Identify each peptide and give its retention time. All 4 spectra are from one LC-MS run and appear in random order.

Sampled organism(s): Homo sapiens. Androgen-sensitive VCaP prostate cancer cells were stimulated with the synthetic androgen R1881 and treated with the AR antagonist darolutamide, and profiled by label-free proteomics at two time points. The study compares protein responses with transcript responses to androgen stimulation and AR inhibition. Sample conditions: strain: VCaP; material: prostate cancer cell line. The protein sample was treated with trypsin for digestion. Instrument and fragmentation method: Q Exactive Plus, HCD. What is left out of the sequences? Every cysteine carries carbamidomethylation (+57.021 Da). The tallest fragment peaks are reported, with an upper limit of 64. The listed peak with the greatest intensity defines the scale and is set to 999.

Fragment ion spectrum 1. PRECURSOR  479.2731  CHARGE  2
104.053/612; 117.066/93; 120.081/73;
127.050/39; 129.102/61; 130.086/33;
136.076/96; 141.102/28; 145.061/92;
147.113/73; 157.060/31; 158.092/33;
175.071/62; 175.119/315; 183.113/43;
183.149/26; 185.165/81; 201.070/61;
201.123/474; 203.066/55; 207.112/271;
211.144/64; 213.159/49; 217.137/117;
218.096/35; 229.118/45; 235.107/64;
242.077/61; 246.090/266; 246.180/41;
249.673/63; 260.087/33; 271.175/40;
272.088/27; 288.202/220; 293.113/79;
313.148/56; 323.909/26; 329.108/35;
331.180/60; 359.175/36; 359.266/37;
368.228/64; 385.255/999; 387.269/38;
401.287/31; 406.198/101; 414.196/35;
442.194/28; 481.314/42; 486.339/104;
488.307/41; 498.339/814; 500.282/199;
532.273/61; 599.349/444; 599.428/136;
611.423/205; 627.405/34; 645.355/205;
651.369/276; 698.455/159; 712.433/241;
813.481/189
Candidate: GSN(+0.98)SLPLLR
Posterior probability: 99%
Fragment matches: y4 at 498.339, y1 at 175.119, y2 at 288.202, y5 at 611.423, y7 at 813.481, y6 at 698.455, a2 at 117.066, b2 at 145.061, y4++ at 249.673, b3-H2O at 242.077, y4-NH3 at 481.314, y2-NH3 at 271.175, b2-H2O at 127.050, b4-H2O at 329.108, b3 at 260.087, y1-NH3 at 158.092, y3 at 401.287, b5-H2O at 442.194
Elution time: 60.6 minutes

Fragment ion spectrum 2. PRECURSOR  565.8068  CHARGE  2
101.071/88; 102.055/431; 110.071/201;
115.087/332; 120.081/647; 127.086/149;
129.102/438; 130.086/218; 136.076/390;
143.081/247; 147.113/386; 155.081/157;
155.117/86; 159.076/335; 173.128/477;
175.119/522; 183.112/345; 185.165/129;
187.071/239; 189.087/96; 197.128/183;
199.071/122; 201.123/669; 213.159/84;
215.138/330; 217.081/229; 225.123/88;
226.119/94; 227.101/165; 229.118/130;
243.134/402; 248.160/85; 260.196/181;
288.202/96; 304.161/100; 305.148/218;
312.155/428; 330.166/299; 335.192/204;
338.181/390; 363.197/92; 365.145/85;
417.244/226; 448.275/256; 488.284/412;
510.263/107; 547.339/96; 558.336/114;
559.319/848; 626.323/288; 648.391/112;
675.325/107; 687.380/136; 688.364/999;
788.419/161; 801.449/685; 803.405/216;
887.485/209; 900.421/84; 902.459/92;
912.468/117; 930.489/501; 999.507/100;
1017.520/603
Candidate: LSELEAALQ(+0.98)R
Posterior probability: 99%
Fragment matches: y6 at 688.364, y5 at 559.319, y7 at 801.449, b2 at 201.123, y9 at 1017.520, y1 at 175.119, y8 at 930.489, a2 at 173.128, imm(E) at 102.055, b3-H2O at 312.155, y4 at 488.284, internal EL at 243.134, b2-H2O at 183.112, internal AA-CO at 115.087, internal EL-CO at 215.138, b3 at 330.166, internal AA at 143.081, internal SE at 217.081, y3 at 417.244, internal SE-H2O at 199.071, y2 at 304.161, y9-H2O at 999.507, internal SE-CO at 189.087, internal EL-H2O at 225.123
Elution time: 60.4 minutes

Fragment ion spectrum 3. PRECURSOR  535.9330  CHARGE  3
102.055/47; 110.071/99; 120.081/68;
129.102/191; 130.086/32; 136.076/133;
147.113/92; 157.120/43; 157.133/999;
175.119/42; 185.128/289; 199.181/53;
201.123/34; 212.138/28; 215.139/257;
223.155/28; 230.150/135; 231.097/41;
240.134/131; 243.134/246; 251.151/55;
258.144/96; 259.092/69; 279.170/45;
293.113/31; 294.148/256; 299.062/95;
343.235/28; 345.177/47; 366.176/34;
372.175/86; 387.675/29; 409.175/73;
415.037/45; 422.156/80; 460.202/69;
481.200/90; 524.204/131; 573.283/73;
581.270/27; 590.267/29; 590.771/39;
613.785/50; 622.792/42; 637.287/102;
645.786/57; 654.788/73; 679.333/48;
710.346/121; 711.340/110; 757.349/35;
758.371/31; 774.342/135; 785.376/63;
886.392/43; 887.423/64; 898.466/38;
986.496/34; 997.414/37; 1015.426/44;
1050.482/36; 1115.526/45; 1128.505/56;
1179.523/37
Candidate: AIIEEYLHLN(+0.98)DM(+15.99)K
Posterior probability: 99%
Fragment matches: a2 at 157.133, b2 at 185.128, internal IE-CO at 215.139, y2 at 294.148, internal IE at 243.134, y1-H2O at 129.102, y6 at 774.342, y2-CH4SO at 230.150, imm(Y) at 136.076, y4 at 524.204, y6-CH4SO at 710.346, y11++ at 711.340, y5 at 637.287, imm(H) at 110.071, y1 at 147.113, internal HLN(+0.98)D at 481.200, internal IEE at 372.175, internal EEY at 422.156, y10++ at 654.788, y3 at 409.175, y5-CH4SO at 573.283, y4-CH4SO at 460.202, internal EE at 259.092, y7 at 887.423, y10-H2O++ at 645.786, internal LH at 251.151, y11-CH4SO++ at 679.333, y3-CH4SO at 345.177, imm(E) at 102.055, y9-CH4SO at 1115.526, y10-CH4SO++ at 622.792, internal EE-CO at 231.097, y9++ iso1 at 590.771, y9 at 1179.523, y8 at 1050.482, internal HLN(+0.98) at 366.176, y8-CH4SO at 986.496, y1-NH3 at 130.086, internal EY at 293.113, y9++ at 590.267, y6++ at 387.675, internal LH-CO at 223.155, y9-H2O++ at 581.270
Elution time: 68.3 minutes

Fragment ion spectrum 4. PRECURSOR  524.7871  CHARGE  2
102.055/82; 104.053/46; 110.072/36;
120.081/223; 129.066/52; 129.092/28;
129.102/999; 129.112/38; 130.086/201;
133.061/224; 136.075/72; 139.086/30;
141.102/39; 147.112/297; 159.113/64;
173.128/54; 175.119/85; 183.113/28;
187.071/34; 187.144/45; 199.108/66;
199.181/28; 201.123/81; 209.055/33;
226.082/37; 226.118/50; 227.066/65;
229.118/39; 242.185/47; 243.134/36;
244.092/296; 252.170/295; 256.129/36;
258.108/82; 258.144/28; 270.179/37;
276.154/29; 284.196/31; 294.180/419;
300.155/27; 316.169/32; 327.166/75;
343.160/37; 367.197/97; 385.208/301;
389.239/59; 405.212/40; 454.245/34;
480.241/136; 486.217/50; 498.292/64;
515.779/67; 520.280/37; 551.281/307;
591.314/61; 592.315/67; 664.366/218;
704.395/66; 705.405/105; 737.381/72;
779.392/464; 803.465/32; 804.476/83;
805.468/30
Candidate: (+27.99)-LKDIAGEFK
Posterior probability: 90%
Fragment matches: y1-H2O at 129.102, y7 at 779.392, y2 at 294.180, y5 at 551.281, b3 at 385.208, y1 at 147.112, b2-H2O at 252.170, imm(F) at 120.081, y6 at 664.366, y1-NH3 at 130.086, y4 at 480.241, b3-H2O at 367.197, internal AGE at 258.108, imm(E) at 102.055, internal DI-CO at 201.123, b7-H2O at 737.381, precursor-H2O++ at 515.779, b4 at 498.292, internal AG at 129.066, a2 at 242.185, y3-H2O at 405.212, internal DI at 229.118, b2 at 270.179, internal GE at 187.071, y8++ at 454.245, internal DIA at 300.155
Elution time: 66.8 minutes